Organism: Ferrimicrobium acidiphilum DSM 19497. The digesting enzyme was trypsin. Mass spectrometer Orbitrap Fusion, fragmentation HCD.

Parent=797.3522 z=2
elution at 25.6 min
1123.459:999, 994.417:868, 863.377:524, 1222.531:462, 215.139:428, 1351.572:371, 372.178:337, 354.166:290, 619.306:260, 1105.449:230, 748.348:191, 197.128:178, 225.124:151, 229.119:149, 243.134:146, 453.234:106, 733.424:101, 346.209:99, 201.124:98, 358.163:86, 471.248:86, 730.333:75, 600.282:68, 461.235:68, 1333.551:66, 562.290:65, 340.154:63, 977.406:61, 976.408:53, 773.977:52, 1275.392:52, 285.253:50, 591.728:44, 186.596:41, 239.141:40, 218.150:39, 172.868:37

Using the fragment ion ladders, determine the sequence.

Precursor neutral mass is 1592.690 Da (m/z 797.3522, charge state 2+).

We read the y series from the C-terminus, starting from water plus a proton (19.018):
y2 218.150: +199.132 = a gap that could be A + K
y3 346.209: +128.059 = Q
y4 461.235: +115.026 = D
y5 562.290: +101.055 = T
y6 619.306: +57.016 = G
y7 748.348: +129.042 = E
y8 863.377: +115.029 = D
y9 994.417: +131.040 = M
y10 1123.459: +129.042 = E
y11 1222.531: +99.072 = V
y12 1351.572: +129.041 = E
Going from the last y ion to the whole peptide (MH+): 242.13 = a gap that could be E + L/I, or K + N

We read the b series from the N-terminus, starting from a proton (1.007):
b2 243.134: +242.127 = a gap that could be E + L/I, or K + N
b3 372.178: +129.044 = E
b4 471.248: +99.070 = V

Combined: {242.127}EVEMDEGTDQ{199.132}. These steps give only the mass of each gap.

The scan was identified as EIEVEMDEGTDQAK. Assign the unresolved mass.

242.127 Da is EI, whose residues add up to 242.127.
199.132 Da is AK, whose residues add up to 199.132.
The whole peptide comes to 1592.688 Da, against 1592.690 measured.

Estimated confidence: 99%
Matched peaks: 201.124 -> y2-17 | 215.139 -> a2 | 218.150 -> y2 | 225.124 -> b2-18 | 229.119 -> int EV | 243.134 -> b2 | 340.154 -> int EVE-18 | 346.209 -> y3 | 354.166 -> b3-18 | 358.163 -> int EVE | 372.178 -> b3 | 453.234 -> b4-18 | 461.235 -> y4 | 471.248 -> b4 | 562.290 -> y5 | 619.306 -> y6 | 730.333 -> y7-18 | 748.348 -> y7 | 863.377 -> y8 | 976.408 -> y9-18 | 977.406 -> y9-18 M+1 | 994.417 -> y9 | 1105.449 -> y10-18 | 1123.459 -> y10 | 1222.531 -> y11 | 1333.551 -> y12-18 | 1351.572 -> y12